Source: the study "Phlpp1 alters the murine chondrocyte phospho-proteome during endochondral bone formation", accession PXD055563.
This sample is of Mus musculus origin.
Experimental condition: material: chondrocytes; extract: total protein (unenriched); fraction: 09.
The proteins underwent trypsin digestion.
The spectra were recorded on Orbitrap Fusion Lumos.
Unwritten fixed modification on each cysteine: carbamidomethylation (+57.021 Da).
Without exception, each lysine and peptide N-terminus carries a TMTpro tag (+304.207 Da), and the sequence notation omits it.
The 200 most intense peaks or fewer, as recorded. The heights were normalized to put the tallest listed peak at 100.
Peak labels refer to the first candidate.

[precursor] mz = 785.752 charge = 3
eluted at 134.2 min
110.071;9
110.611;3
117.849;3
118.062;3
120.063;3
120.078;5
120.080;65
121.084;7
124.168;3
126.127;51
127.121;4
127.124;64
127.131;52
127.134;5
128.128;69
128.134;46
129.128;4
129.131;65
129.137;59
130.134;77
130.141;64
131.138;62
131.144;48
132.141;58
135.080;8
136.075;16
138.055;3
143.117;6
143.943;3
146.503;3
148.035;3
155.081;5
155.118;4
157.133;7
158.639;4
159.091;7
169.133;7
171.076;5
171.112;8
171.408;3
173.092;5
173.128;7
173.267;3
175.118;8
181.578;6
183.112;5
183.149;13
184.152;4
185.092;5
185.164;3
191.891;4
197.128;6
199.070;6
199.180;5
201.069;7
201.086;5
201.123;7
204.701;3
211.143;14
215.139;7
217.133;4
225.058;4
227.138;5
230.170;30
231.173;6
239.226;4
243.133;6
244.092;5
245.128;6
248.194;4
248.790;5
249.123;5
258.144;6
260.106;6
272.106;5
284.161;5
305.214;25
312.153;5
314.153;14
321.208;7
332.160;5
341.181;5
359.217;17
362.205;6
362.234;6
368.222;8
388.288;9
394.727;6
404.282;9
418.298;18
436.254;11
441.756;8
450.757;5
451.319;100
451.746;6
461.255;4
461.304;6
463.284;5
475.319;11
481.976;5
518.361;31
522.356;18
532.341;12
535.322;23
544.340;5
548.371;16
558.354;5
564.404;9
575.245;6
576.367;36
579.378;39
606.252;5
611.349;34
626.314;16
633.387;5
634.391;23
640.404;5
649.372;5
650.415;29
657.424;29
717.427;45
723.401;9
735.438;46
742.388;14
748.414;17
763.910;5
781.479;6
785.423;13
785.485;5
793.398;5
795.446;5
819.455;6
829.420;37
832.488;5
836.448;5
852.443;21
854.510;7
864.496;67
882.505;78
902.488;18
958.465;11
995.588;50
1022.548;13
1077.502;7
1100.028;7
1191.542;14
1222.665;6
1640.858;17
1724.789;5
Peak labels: {"451.319": "y1", "611.349": "y2", "742.388": "y3", "829.420": "y4", "958.465": "y5", "436.254": "b1", "535.322": "b2", "634.391": "b3", "735.438": "b4", "882.505": "b5", "995.588": "b6", "717.427": "b4-H2O", "864.496": "b5-H2O", "854.510": "a5", "173.128": "VT-CO internal", "183.112": "VT-H2O internal", "201.123": "VT internal", "215.139": "LE-CO internal", "243.133": "LE internal", "249.123": "TF internal", "314.153": "LMS-H2O internal", "332.160": "LMS internal", "362.205": "TFL internal", "120.080": "imm F", "305.214": "whole tag", "126.127": "reporter ion", "127.121": "reporter ion", "127.124": "reporter ion", "127.131": "reporter ion", "127.134": "reporter ion", "128.128": "reporter ion", "128.134": "reporter ion", "129.128": "reporter ion", "129.131": "reporter ion", "129.137": "reporter ion", "130.134": "reporter ion", "130.141": "reporter ion", "131.138": "reporter ion", "131.144": "reporter ion", "132.141": "reporter ion", "121.084": "imm F 13C"}
Interpretation: MVVTFLMSALESMCK (very strong)
Formula: C91[13C]14H177N19[15N]4O28S4 | Theoretical neutral mass: 2354.2367 Da | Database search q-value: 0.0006 | Measured neutral mass: 2354.234 Da | Residues whose order the peaks leave open: M7-L10
Apparently also in the isolation window: GTLMELGISPIVTSGLIM(ox)QLLAGAK (4+), giving b2 463.284, y2 522.356, b3 576.367, y3 579.378, y4 650.415, b5 836.448